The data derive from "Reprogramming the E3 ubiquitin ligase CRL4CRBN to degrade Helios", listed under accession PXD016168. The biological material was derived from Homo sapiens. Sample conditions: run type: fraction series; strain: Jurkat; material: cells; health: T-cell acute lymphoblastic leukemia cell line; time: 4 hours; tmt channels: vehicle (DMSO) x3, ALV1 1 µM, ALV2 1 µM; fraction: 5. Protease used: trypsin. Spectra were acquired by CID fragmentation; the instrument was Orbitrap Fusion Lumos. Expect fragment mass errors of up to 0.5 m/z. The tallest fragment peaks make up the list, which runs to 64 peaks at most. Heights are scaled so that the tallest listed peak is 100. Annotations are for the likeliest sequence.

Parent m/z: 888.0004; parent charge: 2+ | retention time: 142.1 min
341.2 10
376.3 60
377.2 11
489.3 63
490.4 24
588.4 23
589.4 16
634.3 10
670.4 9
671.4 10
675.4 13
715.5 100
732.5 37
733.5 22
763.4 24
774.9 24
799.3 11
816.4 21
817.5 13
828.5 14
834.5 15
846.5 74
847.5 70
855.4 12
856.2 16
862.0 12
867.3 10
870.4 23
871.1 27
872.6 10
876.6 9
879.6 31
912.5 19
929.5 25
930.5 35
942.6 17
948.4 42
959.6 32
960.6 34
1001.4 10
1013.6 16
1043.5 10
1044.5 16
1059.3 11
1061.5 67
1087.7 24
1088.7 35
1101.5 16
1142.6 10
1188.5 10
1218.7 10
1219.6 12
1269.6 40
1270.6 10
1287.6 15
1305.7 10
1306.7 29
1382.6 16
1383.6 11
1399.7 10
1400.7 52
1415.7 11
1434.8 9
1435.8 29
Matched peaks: 715.5 = y5-NH3; 846.5 = y6; 489.3 = y2; 376.3 = y1; 1269.6 = b12-NH3; 732.5 = y5; 959.6 = y7; 929.5 = b8; 1087.7 = y8; 490.4 = y2 isotope; 588.4 = y3; 733.5 = y5 isotope; 816.4 = b7; 912.5 = b8-NH3; 942.6 = y7-NH3; 1382.6 = b13-NH3; 828.5 = y6-H2O; 675.4 = y4; 817.5 = b7 isotope; 1383.6 = b13-NH3 isotope; 799.3 = b7-NH3; 377.2 = y1 isotope; 1305.7 = y10; 1399.7 = b13; 341.2 = b3; 1043.5 = b9; 1218.7 = y9; 671.4 = b6-NH3; 1270.6 = b12-NH3 isotope; 670.4 = b6-H2O; 1434.8 = y11
Candidates: {"NLIESMQINGSVLK(tmt)": 0.99}
Mods: a TMT 6/10/11-plex tag on K14 | Explained intensity: 50% | Source protein: Trifunctional purine biosynthetic protein adenosine-3 (GART, P22102) | Location: 780-793 | Species: Homo sapiens | Order not fixed by the main ion series: N1-I3